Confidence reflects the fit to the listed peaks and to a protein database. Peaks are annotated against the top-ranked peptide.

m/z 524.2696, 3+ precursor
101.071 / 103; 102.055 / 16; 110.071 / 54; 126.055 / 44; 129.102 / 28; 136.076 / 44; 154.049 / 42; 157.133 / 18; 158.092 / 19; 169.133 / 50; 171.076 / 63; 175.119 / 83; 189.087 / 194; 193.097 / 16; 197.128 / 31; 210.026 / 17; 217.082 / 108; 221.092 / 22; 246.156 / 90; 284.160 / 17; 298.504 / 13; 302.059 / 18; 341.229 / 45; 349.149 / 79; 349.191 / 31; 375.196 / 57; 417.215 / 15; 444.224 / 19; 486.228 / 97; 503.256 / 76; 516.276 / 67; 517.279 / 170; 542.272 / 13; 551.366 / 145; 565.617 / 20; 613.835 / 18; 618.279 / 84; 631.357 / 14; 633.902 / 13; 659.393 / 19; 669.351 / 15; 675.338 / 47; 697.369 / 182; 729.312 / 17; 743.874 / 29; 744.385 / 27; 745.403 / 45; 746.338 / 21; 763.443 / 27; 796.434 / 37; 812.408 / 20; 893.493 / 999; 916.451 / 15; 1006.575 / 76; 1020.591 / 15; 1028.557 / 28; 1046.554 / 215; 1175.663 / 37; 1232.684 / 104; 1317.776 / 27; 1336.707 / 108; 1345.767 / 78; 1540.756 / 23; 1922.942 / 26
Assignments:
893.493,y8
189.087,a2
697.369,y6
217.082,b2
1336.707,y12-H2O
101.071,immonium Q
175.119,y1
349.149,int QGY
1006.575,y9
110.071,immonium H
169.133,int PV-CO
136.076,immonium Y
796.434,y7
349.191,y6++
197.128,int PV
221.092,int GY
158.092,y1-NH3
613.835,y11++
284.160,int PVS
102.055,immonium E
193.097,int GY-CO
669.351,y12-NH3++
Suggested sequence: SEQGYIPVSGHLQR
Posterior probability: 99%
Also possible: none
Elemental formula: C68H107N21O22
Theoretical neutral mass: 1569.7900 Da
Precursor mass error: -1.9 ppm
Intensity explained: 54%
Precursor neutral mass: 1569.787 Da
Residues the ladder does not order: S1-E2, G4-Y5, S9-Q13

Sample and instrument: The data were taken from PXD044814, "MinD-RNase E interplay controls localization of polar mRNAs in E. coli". Sample source (organism): Escherichia coli. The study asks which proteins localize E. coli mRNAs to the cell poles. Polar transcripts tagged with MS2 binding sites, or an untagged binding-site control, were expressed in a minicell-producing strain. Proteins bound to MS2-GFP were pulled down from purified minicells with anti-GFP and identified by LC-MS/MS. Experimental condition: strain: chi1488 (minicell-producing); material: minicells (cell poles); extract: anti-GFP pull-down of MS2-GFP-bound RNA, on-bead tryptic digest. Digestion enzyme: trypsin. Measured on Q Exactive Plus. Note that fragments of known charge are reported as if singly charged.